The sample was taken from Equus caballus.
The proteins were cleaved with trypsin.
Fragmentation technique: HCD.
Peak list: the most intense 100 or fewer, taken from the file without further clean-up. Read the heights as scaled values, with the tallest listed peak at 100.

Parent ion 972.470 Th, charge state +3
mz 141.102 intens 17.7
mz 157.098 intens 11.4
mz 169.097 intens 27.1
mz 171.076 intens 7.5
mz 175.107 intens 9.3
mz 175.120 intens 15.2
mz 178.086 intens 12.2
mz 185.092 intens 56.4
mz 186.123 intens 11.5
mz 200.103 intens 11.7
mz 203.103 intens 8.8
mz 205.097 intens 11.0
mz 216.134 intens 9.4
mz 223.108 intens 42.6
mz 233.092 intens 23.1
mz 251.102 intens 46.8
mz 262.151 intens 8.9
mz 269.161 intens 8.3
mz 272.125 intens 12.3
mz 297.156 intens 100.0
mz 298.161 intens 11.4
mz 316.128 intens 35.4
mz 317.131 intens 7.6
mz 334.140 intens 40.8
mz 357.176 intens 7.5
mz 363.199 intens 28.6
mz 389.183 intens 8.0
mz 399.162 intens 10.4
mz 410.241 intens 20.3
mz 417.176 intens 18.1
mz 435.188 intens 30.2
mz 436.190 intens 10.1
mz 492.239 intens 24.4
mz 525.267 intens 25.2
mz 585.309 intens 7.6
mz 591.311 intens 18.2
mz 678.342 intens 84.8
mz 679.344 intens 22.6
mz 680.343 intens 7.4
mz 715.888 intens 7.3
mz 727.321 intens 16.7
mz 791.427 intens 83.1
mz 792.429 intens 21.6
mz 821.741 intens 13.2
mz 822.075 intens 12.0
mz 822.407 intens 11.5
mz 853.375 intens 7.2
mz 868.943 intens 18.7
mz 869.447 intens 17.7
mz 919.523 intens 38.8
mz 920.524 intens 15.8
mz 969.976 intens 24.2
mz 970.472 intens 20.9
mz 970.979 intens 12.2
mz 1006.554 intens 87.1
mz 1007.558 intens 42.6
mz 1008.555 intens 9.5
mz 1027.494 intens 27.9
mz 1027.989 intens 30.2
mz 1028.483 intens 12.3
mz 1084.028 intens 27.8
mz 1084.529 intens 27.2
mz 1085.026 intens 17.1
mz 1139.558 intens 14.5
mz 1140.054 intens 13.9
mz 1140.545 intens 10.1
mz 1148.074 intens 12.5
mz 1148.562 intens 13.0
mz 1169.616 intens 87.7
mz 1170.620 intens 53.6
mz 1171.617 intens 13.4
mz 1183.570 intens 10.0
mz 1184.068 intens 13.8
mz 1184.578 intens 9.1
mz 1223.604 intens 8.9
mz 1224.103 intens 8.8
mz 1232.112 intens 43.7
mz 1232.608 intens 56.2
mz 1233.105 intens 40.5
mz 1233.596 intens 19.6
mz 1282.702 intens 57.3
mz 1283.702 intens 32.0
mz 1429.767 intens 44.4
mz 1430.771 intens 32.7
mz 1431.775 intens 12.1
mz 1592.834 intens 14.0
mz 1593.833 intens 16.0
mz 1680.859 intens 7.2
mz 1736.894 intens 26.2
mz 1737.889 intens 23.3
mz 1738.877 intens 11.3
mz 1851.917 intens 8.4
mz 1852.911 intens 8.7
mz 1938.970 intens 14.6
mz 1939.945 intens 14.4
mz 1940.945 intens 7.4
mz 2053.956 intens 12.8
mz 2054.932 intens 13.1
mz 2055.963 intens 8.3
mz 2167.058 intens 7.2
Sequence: YSTTPAQLN[Deamidated]SDGSYFLYSKLSVETSR (prob. 99%)
Modifications: deamidation on N9
Molecular formula: C129H195N31O46
Calculated mass: 2914.3872 Da
Matched intensity: 85%
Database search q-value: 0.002
From protein: Immunoglobulin heavy constant mu (IGHM, H9GZQ9)
Location: 400-425
Observed mass: 2914.388 Da
Residues whose order the peaks leave open: Y1-S2, G12-S13
Fragment matches: 175.120 -> y1 | 262.151 -> y2 | 363.199 -> y3 | 492.239 -> y4 | 591.311 -> y5 | 678.342 -> y6 | 791.427 -> y7 | 919.523 -> y8 | 1006.554 -> y9 | 1169.616 -> y10 | 585.309 -> y10 2+ | 1282.702 -> y11 | 1429.767 -> y12 | 1592.834 -> y13 | 1736.894 -> y15 | 868.943 -> y15 2+ | 1851.917 -> y16 | 1938.970 -> y17 | 969.976 -> y17 2+ | 2053.956 -> y18 | 1027.494 -> y18 2+ | 2167.058 -> y19 | 1084.028 -> y19 2+ | 1148.074 -> y20 2+ | 1183.570 -> y21 2+ | 1232.112 -> y22 2+ | 251.102 -> b2 | 1139.558 -> y20-NH3 2+ | 233.092 -> b2-H2O | 334.140 -> b3-H2O | 435.188 -> b4-H2O | 223.108 -> a2 | 141.102 -> internal PA-CO | 169.097 -> internal PA | 175.107 -> internal TT-CO | 185.092 -> internal TT-H2O | 200.103 -> internal AQ | 203.103 -> internal TT | 216.134 -> internal SK | 297.156 -> internal PAQ | 357.176 -> internal QLN[Deamidated] | 410.241 -> internal PAQL | 525.267 -> internal PAQLN[Deamidated] | 298.161 -> internal PAQ M+1 | 436.190 -> b4-H2O M+1 | 679.344 -> y6 M+1 | 680.343 -> y6 M+2 | 792.429 -> y7 M+1 | 869.447 -> y15 2+ M+1 | 920.524 -> y8 M+1 | 970.472 -> y17 2+ M+1 | 970.979 -> y17 2+ M+2 | 1007.558 -> y9 M+1 | 1008.555 -> y9 M+2 | 1027.989 -> y18 2+ M+1 | 1028.483 -> y18 2+ M+2 | 1084.529 -> y19 2+ M+1 | 1085.026 -> y19 2+ M+2 | 1140.054 -> y20-NH3 2+ M+1 | 1170.620 -> y10 M+1 | 1171.617 -> y10 M+2 | 1184.068 -> y21 2+ M+1 | 1184.578 -> y21 2+ M+2 | 1232.608 -> y22 2+ M+1 | 1233.105 -> y22 2+ M+2 | 1283.702 -> y11 M+1 | 1430.771 -> y12 M+1 | 1431.775 -> y12 M+2 | 1593.833 -> y13 M+1 | 1737.889 -> y15 M+1 | 1852.911 -> y16 M+1